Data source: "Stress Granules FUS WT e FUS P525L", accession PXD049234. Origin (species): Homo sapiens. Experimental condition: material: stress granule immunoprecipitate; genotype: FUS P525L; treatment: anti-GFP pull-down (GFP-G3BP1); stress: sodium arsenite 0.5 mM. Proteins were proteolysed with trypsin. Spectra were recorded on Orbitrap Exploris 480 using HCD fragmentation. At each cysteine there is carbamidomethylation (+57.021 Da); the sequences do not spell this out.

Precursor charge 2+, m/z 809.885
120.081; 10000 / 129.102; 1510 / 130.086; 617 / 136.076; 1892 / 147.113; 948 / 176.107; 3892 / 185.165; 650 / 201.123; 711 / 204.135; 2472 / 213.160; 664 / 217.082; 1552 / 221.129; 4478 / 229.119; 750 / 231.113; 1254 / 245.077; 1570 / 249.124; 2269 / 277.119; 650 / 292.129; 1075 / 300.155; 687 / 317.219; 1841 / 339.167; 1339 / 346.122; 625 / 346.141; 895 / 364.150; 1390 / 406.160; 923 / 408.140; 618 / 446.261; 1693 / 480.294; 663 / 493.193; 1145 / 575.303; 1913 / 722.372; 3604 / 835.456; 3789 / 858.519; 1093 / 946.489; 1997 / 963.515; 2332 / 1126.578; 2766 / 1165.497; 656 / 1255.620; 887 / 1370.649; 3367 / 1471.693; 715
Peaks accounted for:
- 147.11: y1
- 204.14: y2
- 317.22: y3
- 446.26: y4
- 575.30: y5
- 722.37: y6
- 835.46: y7
- 963.52: y8
- 1126.58: y9
- 1255.62: y10
- 1370.65: y11
- 1471.69: y12
- 249.12: b2
- 364.15: b3
- 493.19: b4
- 129.10: y1-H2O
- 130.09: y1-NH3
- 946.49: y8-NH3
- 231.11: b2-H2O
- 346.14: b3-H2O
- 221.13: a2
- 217.08: internal-TD
- 245.08: internal-DE
- 277.12: internal-FE
- 292.13: internal-YQ
- 300.16: internal-ELG
- 346.12: internal-TDE
- 406.16: internal-FEE
- 408.14: internal-DEY
- 120.08: F immonium
- 136.08: Y immonium
Likeliest peptide: FTDEYQLFEELGK (confidence 99%)
PTMs: none | Formula: C75H107N15O25 | Calculated monoisotopic mass: 1617.7563 Da | Matched intensity: 86% | Source protein: Calcium/calmodulin-dependent protein kinase type II subunit delta (CAMK2D, Q13557) | Position in protein: 10-22 | Organism: Homo sapiens | Measured neutral mass: 1617.755 Da | Order not shown by the fragments: none